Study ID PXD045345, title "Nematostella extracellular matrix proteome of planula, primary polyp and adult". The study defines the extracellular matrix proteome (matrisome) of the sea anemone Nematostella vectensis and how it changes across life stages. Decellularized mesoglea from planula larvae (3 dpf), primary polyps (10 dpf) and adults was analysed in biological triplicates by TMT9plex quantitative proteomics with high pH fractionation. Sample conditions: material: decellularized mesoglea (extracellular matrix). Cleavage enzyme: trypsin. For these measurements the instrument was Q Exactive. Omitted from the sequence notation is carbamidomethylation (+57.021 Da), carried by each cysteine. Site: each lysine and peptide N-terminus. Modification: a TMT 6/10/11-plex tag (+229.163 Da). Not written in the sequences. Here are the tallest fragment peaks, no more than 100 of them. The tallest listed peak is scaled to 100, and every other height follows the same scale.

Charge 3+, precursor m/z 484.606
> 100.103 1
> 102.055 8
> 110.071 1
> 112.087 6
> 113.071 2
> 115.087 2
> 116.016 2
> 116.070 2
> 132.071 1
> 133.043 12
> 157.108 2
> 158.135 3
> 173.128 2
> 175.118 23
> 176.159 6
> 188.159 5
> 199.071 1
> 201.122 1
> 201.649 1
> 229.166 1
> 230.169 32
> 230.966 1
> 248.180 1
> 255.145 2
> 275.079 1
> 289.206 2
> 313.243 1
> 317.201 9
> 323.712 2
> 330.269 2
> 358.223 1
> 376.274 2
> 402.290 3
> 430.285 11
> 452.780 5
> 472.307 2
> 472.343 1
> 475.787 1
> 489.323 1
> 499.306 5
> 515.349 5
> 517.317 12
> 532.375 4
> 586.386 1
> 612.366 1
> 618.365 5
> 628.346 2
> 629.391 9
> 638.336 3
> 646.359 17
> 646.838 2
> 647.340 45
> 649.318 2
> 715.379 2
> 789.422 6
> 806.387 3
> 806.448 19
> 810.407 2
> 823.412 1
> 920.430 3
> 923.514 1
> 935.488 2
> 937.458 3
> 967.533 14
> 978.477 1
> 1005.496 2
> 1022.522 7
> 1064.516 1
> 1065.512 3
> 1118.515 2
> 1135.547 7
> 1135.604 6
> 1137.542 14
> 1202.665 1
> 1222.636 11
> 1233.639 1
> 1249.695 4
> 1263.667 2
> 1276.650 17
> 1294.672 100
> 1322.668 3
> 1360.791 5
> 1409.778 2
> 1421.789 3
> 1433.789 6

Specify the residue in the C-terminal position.
R (arginine).

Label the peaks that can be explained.
y1 +R 175.118 | y2 +K 532.375 | y3 2+ +N 323.712 | y4 +C 806.448 | y5 +E 935.488 | y6 +S 1022.522 | y7 +I 1135.604 | b1 +S 317.201 | b2 +I 430.285 | b3 +S 517.317 | b4 +E 646.359 | b5 +C 806.387 | b6 +N 920.430 | y1-H2O 157.108 | y2-NH3 515.349 | y3-NH3 629.391 | y4-NH3 789.422 | y6-NH3 1005.496 | b3-H2O 499.306 | b4-H2O 628.346 | a1 289.206 | a2 402.290 | a3 489.323 | a4 618.365 | imm. E 102.055 | imm. R-NH3 112.087 | imm. C(cam) 133.043 | whole tag 230.169

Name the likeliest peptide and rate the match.
SISECNKR [99%]

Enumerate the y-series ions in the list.
y1, y2, y3, y4, y5, y6 and y7.

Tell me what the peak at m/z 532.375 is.
The signal at m/z 532.375 corresponds to y2, namely the last 2 residues (KR), charge 1+.